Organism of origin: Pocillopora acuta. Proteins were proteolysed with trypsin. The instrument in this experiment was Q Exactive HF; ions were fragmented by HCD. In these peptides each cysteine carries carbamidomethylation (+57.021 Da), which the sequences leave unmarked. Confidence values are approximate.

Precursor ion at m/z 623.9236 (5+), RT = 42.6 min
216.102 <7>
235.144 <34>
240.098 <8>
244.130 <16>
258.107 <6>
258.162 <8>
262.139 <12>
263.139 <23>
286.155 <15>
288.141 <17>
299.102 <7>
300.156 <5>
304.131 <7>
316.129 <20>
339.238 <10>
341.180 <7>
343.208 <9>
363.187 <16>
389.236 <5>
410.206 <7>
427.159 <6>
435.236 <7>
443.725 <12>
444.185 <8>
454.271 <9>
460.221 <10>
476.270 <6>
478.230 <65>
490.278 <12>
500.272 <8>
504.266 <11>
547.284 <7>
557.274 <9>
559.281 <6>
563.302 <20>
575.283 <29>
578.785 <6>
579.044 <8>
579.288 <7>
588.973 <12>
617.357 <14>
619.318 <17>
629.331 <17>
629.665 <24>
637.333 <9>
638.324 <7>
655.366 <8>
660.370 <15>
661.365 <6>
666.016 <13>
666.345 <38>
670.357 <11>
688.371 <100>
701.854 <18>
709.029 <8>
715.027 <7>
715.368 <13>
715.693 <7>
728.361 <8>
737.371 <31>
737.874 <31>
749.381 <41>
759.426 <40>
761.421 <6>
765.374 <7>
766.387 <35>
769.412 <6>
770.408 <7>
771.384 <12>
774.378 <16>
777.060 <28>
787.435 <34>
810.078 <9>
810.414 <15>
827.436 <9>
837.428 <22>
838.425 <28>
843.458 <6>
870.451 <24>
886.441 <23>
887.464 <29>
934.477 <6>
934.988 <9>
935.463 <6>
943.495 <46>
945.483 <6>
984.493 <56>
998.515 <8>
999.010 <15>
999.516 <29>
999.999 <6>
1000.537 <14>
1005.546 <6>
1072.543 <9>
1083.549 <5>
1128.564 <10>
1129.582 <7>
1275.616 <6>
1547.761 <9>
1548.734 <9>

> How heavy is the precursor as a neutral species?
That works out to 3114.582 Da: (m/z − 1.00728) × 5.

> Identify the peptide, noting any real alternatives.
1. KDSFPLVWEQPLKGNTFELHWSITDK (0.99)

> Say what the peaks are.
688.371: b6, 478.230: b4, 943.495: y16^2, 749.381: y6, 787.435: b7, 999.516: y8, 575.283: b5, 838.425: y14^2, 777.060: y19^3, 629.665: y16^3+i, 870.451: b15^2, 886.441: y7, 563.302: y5, 316.129: internal WE, 629.331: y16^3, 288.141: b5^2, 363.187: y3, 774.378: y13^2, 244.130: b2, 999.010: y17-NH3^2, 660.370: a6, 286.155: internal VW, 810.414: y20^3+i, 443.725: y7^2, 262.139: y2, 670.357: b6-H2O, 460.221: b4-H2O, 1128.564: y9, 339.238: internal PLK, 1547.761: y13, 934.988: y16-NH3^2, 557.274: b5-H2O, 810.078: y20^3, 500.272: y8^2, 444.185: internal WEQ, 998.515: y17-H2O^2, 240.098: internal EQ-H2O, 258.162: internal VW-CO, 715.027: y18^3, 547.284: a5, 765.374: y13-H2O^2, 638.324: y10^2, 770.408: b7-NH3, 934.477: y16-H2O^2, 769.412: b7-H2O, 559.281: y14^3, 476.270: y4, 1275.616: y10, 258.107: internal EQ

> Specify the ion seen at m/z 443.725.
The ion y7^2 accounts for m/z 443.725: the last 7 residues (HWSITDK), charge 2+.